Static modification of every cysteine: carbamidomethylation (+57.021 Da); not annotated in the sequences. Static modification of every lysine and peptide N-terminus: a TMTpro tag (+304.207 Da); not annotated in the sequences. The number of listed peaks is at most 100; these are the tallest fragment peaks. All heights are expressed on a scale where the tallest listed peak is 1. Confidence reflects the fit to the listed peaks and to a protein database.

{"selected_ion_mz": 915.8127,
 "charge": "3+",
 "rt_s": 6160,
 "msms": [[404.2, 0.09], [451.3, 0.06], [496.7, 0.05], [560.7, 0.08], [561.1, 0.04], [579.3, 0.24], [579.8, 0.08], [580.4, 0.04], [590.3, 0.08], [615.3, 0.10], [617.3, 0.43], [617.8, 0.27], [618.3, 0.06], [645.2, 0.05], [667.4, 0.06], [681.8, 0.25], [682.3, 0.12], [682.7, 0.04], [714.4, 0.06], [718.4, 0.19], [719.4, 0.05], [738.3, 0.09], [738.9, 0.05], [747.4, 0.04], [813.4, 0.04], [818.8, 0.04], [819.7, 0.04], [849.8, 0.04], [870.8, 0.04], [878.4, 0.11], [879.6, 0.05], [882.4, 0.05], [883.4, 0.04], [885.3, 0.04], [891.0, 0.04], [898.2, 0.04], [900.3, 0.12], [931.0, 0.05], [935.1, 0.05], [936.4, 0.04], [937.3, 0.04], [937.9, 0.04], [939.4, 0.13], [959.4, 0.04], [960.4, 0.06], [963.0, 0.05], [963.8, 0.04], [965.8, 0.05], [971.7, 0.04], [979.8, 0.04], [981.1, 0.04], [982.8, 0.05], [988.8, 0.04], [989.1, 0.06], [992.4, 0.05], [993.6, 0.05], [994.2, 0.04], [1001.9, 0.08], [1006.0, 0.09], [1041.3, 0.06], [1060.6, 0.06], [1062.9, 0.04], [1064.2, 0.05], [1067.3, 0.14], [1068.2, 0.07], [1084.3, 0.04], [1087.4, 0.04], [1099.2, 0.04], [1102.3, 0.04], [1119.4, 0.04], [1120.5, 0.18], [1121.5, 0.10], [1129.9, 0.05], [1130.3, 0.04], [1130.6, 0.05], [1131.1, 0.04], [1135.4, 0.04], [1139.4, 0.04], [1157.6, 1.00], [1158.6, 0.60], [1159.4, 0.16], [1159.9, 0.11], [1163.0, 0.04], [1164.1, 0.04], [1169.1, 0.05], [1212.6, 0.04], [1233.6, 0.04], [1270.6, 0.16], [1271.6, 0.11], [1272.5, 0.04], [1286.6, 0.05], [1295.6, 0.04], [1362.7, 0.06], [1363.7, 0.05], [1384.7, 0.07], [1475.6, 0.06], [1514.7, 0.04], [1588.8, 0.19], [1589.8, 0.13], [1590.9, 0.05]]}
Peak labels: y5 615.3 | y6 +V 714.4 | y8 +SV 900.3 | y9 +C 1060.6 | y10 +P 1157.6 | y10++ 579.3 | y11 +I 1270.6 | b1 +V 404.2 | b2 +W 590.3 | b3 +Q 718.4 | b4 +C 878.4 | b6 +GG 992.4 | b7 +Q 1120.5 | b7++ 560.7 | b8 +L 1233.6 | b9 +E 1362.7 | b9++ 681.8 | b10++ +I 738.3 | b11 +I 1588.8 | b19++ 1212.6 | b8++ or y17-H2O+++ 617.3 | y18-NH3++ or y18-H2O++ 1006.0 | b3 13C 719.4 | b4 13C 879.6 | b7 13C 1121.5 | y10 13C 1158.6 | y11 13C 1271.6 | b9 13C 1363.7 | b11 13C 1589.8
Possible peptides:
1) VWQCGGQLEIIPCSVVGHVFR: very high
Molecular formula: C117[13C]7H194N32[15N]2O32S2
Mass error: -1.9 ppm
Matched intensity: 55%
Bonds covered: 15 of 20
Order not fixed by the main ion series: S14-V15, G17-V19, F20-R21

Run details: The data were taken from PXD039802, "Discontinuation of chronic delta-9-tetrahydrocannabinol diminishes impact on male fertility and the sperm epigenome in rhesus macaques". The sample was prepared from Macaca mulatta. Recorded for this sample: run type: fraction series; material: seminal fluid; mixed conditions: pre-THC, moderate THC, heavy THC and post-discontinuation samples plus pooled reference. The protease here was trypsin. The spectra were recorded on Orbitrap Fusion. Fragment m/z values are accurate only to about 0.5.